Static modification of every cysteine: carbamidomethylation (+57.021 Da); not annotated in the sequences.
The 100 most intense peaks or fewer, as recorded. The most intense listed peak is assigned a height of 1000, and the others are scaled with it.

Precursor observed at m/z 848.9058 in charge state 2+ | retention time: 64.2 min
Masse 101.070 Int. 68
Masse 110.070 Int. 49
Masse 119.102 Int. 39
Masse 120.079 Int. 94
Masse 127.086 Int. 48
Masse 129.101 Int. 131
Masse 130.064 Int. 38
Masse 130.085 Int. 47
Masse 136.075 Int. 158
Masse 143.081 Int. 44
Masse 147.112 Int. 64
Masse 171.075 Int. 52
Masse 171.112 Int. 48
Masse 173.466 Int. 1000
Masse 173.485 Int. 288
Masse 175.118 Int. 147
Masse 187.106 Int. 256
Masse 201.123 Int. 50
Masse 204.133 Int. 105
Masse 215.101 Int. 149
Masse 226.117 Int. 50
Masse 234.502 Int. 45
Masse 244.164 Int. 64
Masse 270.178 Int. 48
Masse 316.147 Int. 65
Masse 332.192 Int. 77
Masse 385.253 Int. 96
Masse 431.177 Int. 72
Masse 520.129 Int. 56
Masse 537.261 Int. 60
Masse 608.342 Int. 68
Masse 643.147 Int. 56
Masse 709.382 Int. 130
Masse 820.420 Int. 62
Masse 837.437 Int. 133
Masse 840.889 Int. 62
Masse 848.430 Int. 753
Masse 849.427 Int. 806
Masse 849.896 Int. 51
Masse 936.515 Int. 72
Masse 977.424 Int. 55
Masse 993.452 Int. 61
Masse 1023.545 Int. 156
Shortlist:
1. DVTDNESVQTYLQGK 0.99
Chemical formula: C71H113N19O29
Error: +1.1 ppm
Backbone bonds with an ion: 11 of 14
Fragment ions:
y1: 147.112
y2: 204.133
y3: 332.192
y5: 608.342
y6: 709.382
y7: 837.437
y8: 936.515
y9: 1023.545
b2: 215.101
b3: 316.147
b4: 431.177
y1-H2O: 129.101
y1-NH3: 130.085
y7-NH3: 820.420
a2: 187.106
imm Q: 101.070
imm Y: 136.075

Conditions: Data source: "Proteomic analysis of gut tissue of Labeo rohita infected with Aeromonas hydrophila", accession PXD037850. The analysed material came from Labeo rohita. Proteins were digested with trypsin. Tandem mass spectra were obtained on Orbitrap Fusion by means of HCD fragmentation.